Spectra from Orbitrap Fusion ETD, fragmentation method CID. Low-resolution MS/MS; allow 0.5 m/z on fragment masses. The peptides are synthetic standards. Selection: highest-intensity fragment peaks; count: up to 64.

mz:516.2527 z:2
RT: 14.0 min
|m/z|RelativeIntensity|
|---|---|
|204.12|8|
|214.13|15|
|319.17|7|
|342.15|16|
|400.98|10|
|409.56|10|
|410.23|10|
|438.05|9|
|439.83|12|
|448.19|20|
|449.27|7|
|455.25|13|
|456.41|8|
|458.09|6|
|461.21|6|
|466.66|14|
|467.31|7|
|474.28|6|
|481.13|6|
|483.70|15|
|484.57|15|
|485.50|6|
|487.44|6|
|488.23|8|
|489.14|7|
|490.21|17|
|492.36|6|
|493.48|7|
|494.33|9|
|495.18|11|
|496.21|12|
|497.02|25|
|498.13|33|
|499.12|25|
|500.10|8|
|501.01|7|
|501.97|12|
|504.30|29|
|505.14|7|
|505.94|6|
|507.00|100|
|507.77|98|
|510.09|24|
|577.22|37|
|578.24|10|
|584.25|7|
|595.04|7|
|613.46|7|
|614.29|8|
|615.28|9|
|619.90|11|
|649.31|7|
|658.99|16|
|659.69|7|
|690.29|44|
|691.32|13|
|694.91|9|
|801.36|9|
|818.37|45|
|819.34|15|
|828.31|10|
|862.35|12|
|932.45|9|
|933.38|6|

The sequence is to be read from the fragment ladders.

Converting the precursor at m/z 516.2527 (2+) to neutral mass gives 1030.491 Da.

Reading from the C-terminal end, the y series starts at water plus a proton (19.018):
y2 204.12: +185.10 = a gap (could be A + N, or G + K/Q, in either order)
y3 319.17: +115.05 = D
y4 448.19: +129.02 = E
y5 577.22: +129.03 = E
y6 690.29: +113.07 = L/I
y7 818.37: +128.08 = K/Q
y8 932.45: +114.08 = N
Remainder from the last y ion to MH+: 99.05 = V

b series, N-terminal end first, starting from the mass of a proton (1.007):
b2 214.13: +213.12 = a gap (could be G + R, or N + V, in either order)
b3 342.15: +128.02 = K/Q
b4 455.25: +113.10 = L/I
b5 584.25: +129.00 = E
b7 828.31: +244.06 = a gap (could be D + E, or F + P, or L/I + M, or M(+15.99) + P, in either order)
Last b ion to whole peptide (MH+, less water): 185.18 = a gap (could be A + N, or G + K/Q, in either order)

Reading, N- to C-terminus: VN(K/Q)LEED[gap 185.10] (unresolved stretches are given as masses). I and L are not distinguished.

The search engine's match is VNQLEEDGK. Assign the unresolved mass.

185.10 Da is GK, whose residues add up to 185.116.
Whole peptide: calculated 1030.493 Da, measured 1030.491.

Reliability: 99%
Fragment annotation:
m/z 204.12: y2
m/z 319.17: y3
m/z 448.19: y4
m/z 577.22: y5
m/z 690.29: y6
m/z 818.37: y7
m/z 932.45: y8
m/z 466.66: y8^2+
m/z 214.13: b2
m/z 342.15: b3
m/z 455.25: b4
m/z 584.25: b5
m/z 828.31: b7
m/z 801.36: y7-NH3
m/z 507.00: precursor-H2O^2+
m/z 449.27: y4 isotope
m/z 578.24: y5 isotope
m/z 691.32: y6 isotope
m/z 819.34: y7 isotope
m/z 933.38: y8 isotope